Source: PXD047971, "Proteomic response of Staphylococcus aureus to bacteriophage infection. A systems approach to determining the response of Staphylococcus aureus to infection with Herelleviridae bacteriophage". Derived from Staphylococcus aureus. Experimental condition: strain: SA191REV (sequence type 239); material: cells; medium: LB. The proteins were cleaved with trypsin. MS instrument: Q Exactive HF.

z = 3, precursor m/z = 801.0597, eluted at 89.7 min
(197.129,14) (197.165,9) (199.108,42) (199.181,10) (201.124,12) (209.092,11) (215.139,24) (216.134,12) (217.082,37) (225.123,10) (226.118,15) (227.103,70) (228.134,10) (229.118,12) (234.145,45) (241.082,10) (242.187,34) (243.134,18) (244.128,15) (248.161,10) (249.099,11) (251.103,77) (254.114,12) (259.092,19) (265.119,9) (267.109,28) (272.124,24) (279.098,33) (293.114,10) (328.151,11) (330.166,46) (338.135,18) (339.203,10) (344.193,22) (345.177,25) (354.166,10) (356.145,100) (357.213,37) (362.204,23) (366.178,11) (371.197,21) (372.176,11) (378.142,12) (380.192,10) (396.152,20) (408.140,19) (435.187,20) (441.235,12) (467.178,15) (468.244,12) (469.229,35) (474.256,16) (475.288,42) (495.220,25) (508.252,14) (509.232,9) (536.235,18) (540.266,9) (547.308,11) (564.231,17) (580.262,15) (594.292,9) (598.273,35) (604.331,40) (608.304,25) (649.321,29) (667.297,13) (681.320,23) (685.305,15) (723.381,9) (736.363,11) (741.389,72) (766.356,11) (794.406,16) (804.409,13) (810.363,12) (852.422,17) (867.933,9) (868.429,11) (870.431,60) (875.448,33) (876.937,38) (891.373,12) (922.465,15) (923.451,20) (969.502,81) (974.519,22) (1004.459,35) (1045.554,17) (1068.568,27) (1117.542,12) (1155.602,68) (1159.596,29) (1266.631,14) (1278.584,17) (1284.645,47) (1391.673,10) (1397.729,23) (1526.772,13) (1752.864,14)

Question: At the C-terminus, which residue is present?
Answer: Lysine [K].

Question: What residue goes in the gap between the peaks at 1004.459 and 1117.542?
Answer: The gap amounts to 113.083; the matching residue is leucine or isoleucine (L/I) at residue mass 113.084.

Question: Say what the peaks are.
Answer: 234.145 -> y2 +SK | 362.204 -> y3 +Q | 475.288 -> y4 +I | 604.331 -> y5 +E | 741.389 -> y6 +H | 371.197 -> y6²⁺ | 870.431 -> y7 +E | 969.502 -> y8 +V | 1068.568 -> y9 +V | 1155.602 -> y10 +S | 1284.645 -> y11 +E | 1397.729 -> y12 +L | 1526.772 -> y13 +E | 1752.864 -> y15 +PE | 876.937 -> y15²⁺ | 242.187 -> b2 +LK | 357.213 -> b3 +D | 649.321 -> b5 +YE | 1004.459 -> b8 +PEE | 1117.542 -> b9 +L | 216.134 -> y2-H2O | 344.193 -> y3-H2O | 345.177 -> y3-NH3 | 723.381 -> y6-H2O | 852.422 -> y7-H2O | 1266.631 -> y11-H2O | 867.933 -> y15-H2O²⁺ | 868.429 -> y15-NH3²⁺ | 339.203 -> b3-H2O | 338.135 -> internal EPE-H2O | 354.166 -> internal EEL-H2O | 356.145 -> internal EPE | 366.178 -> internal VEH | 372.176 -> internal EEL | 378.142 -> internal EHE-H2O | 380.192 -> internal HEI | 396.152 -> internal EHE | 408.140 -> internal DYE | 469.229 -> internal PEEL | 495.220 -> internal VEHE | 508.252 -> internal HEIQ | 509.232 -> internal EHEI | 536.235 -> internal KDYE | 598.273 -> internal PEELE | 685.305 -> internal PEELES

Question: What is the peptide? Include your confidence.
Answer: LKDYEPEELESVVEHEIQSK
Est. probability: 0.90
Could also be: n/a
Likely interfering peptide: TDLINAVAEQADLTK [z=2] - 217.082 -> b2 | 248.161 -> y2 | 330.166 -> b3 | 547.308 -> y5 | 804.409 -> y7 | 875.448 -> y8 | 974.519 -> y9 | 1045.554 -> y10 | 1159.596 -> y11